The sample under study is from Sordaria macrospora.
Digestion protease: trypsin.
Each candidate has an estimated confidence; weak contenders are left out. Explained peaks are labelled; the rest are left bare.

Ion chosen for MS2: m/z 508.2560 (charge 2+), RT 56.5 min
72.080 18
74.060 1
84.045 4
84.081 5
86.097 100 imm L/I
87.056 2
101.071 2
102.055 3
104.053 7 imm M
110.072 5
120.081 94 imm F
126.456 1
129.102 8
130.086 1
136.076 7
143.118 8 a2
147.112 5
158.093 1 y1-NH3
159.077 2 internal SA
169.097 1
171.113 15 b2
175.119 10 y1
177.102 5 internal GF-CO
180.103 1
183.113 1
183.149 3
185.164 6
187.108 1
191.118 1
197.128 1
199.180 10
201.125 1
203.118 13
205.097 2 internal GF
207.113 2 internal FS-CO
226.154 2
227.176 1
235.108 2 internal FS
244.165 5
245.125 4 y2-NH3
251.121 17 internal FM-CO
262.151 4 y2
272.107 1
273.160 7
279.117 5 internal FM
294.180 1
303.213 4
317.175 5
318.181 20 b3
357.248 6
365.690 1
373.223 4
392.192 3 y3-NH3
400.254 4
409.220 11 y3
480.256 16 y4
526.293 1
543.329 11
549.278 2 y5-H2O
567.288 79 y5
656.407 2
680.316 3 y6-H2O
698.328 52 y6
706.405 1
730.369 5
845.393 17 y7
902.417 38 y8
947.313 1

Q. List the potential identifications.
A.
1) LGFMSAFSR (almost certain)

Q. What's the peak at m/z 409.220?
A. At m/z 409.220 the ion is y3, which denotes the last 3 residues (FSR), charge 1+.